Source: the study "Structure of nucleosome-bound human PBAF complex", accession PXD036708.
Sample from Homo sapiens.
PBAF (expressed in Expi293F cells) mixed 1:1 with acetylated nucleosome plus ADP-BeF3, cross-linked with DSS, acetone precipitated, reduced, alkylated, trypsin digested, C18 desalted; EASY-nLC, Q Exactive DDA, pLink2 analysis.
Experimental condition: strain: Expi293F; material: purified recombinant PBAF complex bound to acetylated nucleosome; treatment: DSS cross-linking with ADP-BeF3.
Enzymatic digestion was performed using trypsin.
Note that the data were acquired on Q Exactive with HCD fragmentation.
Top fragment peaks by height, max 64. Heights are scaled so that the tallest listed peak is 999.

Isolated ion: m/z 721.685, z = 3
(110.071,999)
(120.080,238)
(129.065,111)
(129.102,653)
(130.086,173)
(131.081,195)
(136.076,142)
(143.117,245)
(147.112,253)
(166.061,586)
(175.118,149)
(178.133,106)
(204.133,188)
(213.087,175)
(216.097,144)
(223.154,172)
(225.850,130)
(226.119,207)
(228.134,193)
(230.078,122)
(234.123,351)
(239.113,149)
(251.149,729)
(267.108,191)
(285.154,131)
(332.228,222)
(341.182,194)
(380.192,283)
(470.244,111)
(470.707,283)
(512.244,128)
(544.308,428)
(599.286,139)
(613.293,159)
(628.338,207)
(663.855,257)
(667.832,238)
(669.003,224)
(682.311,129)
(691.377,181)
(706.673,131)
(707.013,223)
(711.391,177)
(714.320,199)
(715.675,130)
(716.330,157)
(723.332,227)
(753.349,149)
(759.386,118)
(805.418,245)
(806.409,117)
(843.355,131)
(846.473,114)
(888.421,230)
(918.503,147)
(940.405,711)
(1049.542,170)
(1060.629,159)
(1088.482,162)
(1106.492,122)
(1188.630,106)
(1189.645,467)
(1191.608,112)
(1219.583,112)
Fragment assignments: 120.08 -> immonium F, 129.10 -> y1-H2O, 130.09 -> y1-NH3, 131.08 -> a1, 147.11 -> y1, 204.13 -> y2, 228.13 -> a2, 332.23 -> y3, 341.18 -> PDK internal, 512.24 -> b4, 544.31 -> y5, 613.29 -> b5, 682.31 -> b6-H2O, 691.38 -> y6, 715.68 -> precursor-H2O 3+, 753.35 -> b7-H2O, 805.42 -> y7, 918.50 -> y8, 1049.54 -> y9
Proposed peptides:
1. (cam)-TPQQTSASQQMLNFPDKGK (0.75)
Precursor neutral mass: 2162.033 Da